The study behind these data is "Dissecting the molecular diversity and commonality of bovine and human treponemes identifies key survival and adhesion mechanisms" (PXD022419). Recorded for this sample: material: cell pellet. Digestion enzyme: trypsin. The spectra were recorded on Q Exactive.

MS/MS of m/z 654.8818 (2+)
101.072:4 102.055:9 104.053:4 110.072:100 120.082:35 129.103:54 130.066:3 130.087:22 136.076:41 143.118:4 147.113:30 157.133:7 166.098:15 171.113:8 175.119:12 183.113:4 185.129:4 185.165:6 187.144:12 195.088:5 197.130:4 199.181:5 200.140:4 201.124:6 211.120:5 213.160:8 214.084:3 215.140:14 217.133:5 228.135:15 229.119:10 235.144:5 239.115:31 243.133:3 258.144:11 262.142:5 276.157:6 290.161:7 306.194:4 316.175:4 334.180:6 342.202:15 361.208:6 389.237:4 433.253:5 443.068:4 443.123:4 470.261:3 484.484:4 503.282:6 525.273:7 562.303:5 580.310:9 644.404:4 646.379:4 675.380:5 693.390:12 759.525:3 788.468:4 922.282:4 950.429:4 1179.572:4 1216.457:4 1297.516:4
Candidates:
1. HTLVEIINLEK [99%]
PTMs: none
Chemical formula: C59H101N15O18
Matched intensity: 51%
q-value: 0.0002
Fragment matches:
- y1+ +K, 147.11
- y2+ +E, 276.16
- y3+ +L, 389.24
- y4+ +N, 503.28
- b2+ +HT, 239.12
- b5+ +LVE, 580.31
- b6+ +I, 693.39
- y1-H2O+, 129.10
- y1-NH3+, 130.09
- y2-H2O+, 258.14
- b4-H2O+, 433.25
- b5-H2O+, 562.30
- b6-H2O+, 675.38
- b7-H2O+, 788.47
- a2+, 211.12
- p-NH3++, 646.38
- internal LVE, 342.20
- internal EIIN, 470.26
- immonium E, 102.06
- immonium H, 110.07